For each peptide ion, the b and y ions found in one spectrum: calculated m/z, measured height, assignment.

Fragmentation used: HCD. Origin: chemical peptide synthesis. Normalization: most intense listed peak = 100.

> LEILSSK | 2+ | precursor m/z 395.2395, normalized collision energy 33
147.113 43 y1
234.145 50 y2
243.134 64 b2
321.177 100 y3
338.697 1 y6^2+
356.218 7 b3
434.261 57 y4
547.345 50 y5
676.388 36 y6

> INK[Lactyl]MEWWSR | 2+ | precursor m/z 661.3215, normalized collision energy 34
175.119 24 y1
228.134 14 b2
262.151 21 y2
428.250 37 b3
448.230 27 y3
547.758 4 y7^2+
604.779 2 y8^2+
634.310 50 y4
688.333 2 b5
763.352 73 y5
894.393 100 y6
1094.509 68 y7
1208.552 37 y8

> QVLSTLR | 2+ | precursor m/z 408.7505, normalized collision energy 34
175.119 48 y1
228.134 5 b2
288.203 10 y2
341.218 1 b3
389.251 21 y3
428.250 1 b4
476.283 83 y4
589.367 100 y5
642.382 4 b6
688.435 9 y6

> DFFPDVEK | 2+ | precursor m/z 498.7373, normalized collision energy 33
147.113 18 y1
263.103 44 b2
276.155 17 y2
294.155 10 y5^2+
367.690 6 y6^2+
375.224 26 y3
490.251 18 y4
587.304 100 y5
734.372 61 y6

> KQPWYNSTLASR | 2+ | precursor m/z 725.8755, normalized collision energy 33
175.119 26 y1
257.161 14 b2
597.799 9 y10^2+
634.352 9 y6
748.395 17 y7
911.458 30 y8
1097.537 14 y9
1194.590 100 y10
1276.632 5 b11

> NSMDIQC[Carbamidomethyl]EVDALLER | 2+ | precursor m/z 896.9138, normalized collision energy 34
175.119 100 y1
202.082 61 b2
304.162 28 y2
333.123 32 b3
417.246 24 y3
448.150 55 b4
601.367 81 y5
716.394 33 y6
815.462 29 y7
944.505 42 y8
1104.535 99 y9
1232.594 48 y10
1345.678 25 y11
1460.705 29 y12

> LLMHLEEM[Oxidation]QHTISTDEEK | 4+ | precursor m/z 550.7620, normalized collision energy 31
147.113 91 y1
227.175 36 b2
276.155 27 y2
358.216 2 b3
411.198 2 y7^2+
426.870 8 b10^3+
495.275 8 b4
507.243 11 b8^2+
520.225 24 y4
527.258 2 b13^3+
560.941 5 b14^3+
614.944 100 y15^3+
658.624 27 y16^3+
696.319 31 y17^3+
708.305 49 y6
732.320 15 y12^2+
746.868 1 b12^2+
796.841 20 y13^2+
821.389 22 y7
840.908 12 b14^2+
853.383 37 y14^2+
866.444 27 b7
921.912 16 y15^2+
962.943 3 b16^2+
1059.495 8 y9
1141.538 6 b9

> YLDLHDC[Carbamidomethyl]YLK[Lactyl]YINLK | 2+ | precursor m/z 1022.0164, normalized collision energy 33
147.113 56 y1
260.197 56 y2
277.155 37 b2
374.240 90 y3
392.182 100 b3
482.297 10 y7^2+
487.324 52 y4
642.325 38 b5
643.844 10 y9^2+
650.387 48 y5
757.352 43 b6
850.503 38 y6
963.587 17 y7
1126.651 19 y8

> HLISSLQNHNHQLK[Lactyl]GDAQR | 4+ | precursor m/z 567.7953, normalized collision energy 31
175.119 34 y1
251.150 60 b2
287.159 4 y7^3+
303.178 15 y2
326.195 6 b6^2+
364.234 8 b3
373.693 4 y6^2+
374.215 32 y3
390.224 3 b7^2+
451.266 15 b4
470.573 11 b12^3+
489.242 2 y4
494.265 11 y8^2+
508.267 4 b13^3+
538.298 9 b5
546.263 100 y5
562.794 29 y9^2+
572.797 10 b10^2+
574.973 4 b14^3+
606.638 6 y15^3+
619.815 3 y10^2+
632.322 6 b16^3+
641.326 7 b11^2+
651.382 6 b6
673.344 14 y17^3+
688.345 26 y11^2+
705.355 9 b12^2+
745.366 10 y12^2+
761.897 3 b13^2+
779.441 1 b7
859.463 26 y7
890.466 3 b15^2+
909.454 17 y15^2+
952.970 3 y16^2+
1009.512 3 y17^2+
1030.543 2 b9
1144.586 1 b10

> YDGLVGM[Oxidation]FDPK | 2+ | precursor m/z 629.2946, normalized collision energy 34
147.113 24 y1
244.166 100 y2
279.098 34 b2
336.119 59 b3
359.193 6 y3
506.261 8 y4
710.318 35 y6
809.386 26 y7
979.492 14 y9

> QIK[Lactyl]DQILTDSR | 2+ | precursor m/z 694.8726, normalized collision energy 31
175.119 64 y1
242.150 22 b2
262.151 100 y2
377.178 19 y3
442.266 7 b3
456.263 1 b7^2+
474.243 2 y8^2+
478.226 41 y4
557.293 19 b4
564.301 3 b9^2+
574.301 6 y9^2+
591.310 67 y5
630.843 4 y10^2+
685.352 5 b5
704.394 27 y6
798.436 1 b6
832.452 30 y7
911.520 1 b7
947.479 55 y8
1147.595 58 y9

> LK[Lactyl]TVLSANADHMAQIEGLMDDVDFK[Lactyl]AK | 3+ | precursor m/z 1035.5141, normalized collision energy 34
147.113 12 y1
218.150 20 y2
314.207 100 b2
415.255 40 b3
418.266 30 y3
514.324 10 b4
565.334 41 y4
627.408 3 b5
680.361 24 y5
776.882 4 y13^2+
776.893 4 b14^2+
779.430 20 y6
894.457 19 y7
1009.484 22 y8
1010.479 19 y17^2+
1140.524 29 y9
1239.567 21 y22^2+
1253.608 6 y10
1296.109 5 y23^2+
1310.630 27 y11
1345.644 4 y24^2+
1353.683 9 b12
1396.167 12 y25^2+
1424.720 5 b13
1439.672 17 y12
1552.756 14 y13
1552.779 14 b14
1680.815 4 y14
1751.852 8 y15